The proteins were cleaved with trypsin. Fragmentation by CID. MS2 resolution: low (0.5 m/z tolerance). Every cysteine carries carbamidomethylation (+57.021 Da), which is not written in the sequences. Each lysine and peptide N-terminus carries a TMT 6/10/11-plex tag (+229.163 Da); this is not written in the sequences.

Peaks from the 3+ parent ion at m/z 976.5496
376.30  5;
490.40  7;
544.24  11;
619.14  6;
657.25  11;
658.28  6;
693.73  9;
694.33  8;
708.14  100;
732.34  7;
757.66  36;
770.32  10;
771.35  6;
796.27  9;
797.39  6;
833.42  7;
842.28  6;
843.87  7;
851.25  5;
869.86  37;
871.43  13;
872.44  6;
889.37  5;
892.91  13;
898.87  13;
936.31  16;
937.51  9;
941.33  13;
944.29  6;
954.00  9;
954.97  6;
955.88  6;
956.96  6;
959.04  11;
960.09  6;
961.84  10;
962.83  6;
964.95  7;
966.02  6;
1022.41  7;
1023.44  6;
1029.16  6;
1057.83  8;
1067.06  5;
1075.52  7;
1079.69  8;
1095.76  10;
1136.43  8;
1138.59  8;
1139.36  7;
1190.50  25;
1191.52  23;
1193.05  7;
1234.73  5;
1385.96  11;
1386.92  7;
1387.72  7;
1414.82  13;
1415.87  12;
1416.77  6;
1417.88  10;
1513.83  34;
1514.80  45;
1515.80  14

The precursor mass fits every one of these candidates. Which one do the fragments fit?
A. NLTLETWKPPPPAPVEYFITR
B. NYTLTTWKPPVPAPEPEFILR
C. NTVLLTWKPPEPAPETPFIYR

Pick C, NTVLLTWKPPEPAPETPFIYR. Matches (b and y ions) = 5 for A, 2 for B and 21 for C.

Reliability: 99%
Assignments: 796.27 (y6); 1022.41 (y8); 1190.50 (y10); 1513.83 (y13); 936.31 (y14^2+); 1029.16 (y15^2+); 1079.69 (y16^2+); 1136.43 (y17^2+); 1193.05 (y18^2+); 544.24 (b3); 657.25 (b4); 770.32 (b5); 871.43 (b6); 1414.82 (b8); 869.86 (b11^2+); 954.00 (b13^2+); 1075.52 (y9-H2O); 757.66 (y13^2+ or y17^3+); 658.28 (b4 isotope); 771.35 (b5 isotope); 797.39 (y6 isotope); 872.44 (b6 isotope); 1191.52 (y10 isotope); 1415.87 (b8 isotope)